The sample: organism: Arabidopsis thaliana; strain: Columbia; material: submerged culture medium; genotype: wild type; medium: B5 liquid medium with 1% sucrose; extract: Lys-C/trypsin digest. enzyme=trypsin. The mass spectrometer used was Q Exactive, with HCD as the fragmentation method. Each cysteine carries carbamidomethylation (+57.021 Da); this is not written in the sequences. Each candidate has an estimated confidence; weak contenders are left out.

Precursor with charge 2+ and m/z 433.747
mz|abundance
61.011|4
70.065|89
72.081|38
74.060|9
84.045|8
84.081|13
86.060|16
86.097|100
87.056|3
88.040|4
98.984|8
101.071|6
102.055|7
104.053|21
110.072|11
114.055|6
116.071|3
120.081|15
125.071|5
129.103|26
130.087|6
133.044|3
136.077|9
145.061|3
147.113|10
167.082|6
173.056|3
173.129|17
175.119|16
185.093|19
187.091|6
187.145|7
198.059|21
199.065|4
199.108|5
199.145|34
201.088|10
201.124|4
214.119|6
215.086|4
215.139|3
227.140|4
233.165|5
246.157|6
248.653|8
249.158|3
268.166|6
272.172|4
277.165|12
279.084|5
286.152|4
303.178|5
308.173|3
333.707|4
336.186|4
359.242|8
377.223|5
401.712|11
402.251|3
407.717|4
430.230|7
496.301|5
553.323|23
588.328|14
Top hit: (+42.01)-ASLGHIAR
Reliability: 99%
Mods: acetylation on the N-terminus | Chemical formula: C37H63N13O11 | Theoretical neutral mass: 865.4770 Da | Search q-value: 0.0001 | Precursor neutral mass: 865.479 Da | Order not shown by the fragments: none
Ion assignments: 175.119: y1, 246.157: y2, 359.242: y3, 496.301: y4, 248.653: y4(2+), 553.323: y5, 277.165: y5(2+), 333.707: y6(2+), 377.223: y7(2+), 114.055: b1, 201.088: b2, 86.060: a1, 308.173: internal-LGH, 86.097: imm L/I, 110.072: imm H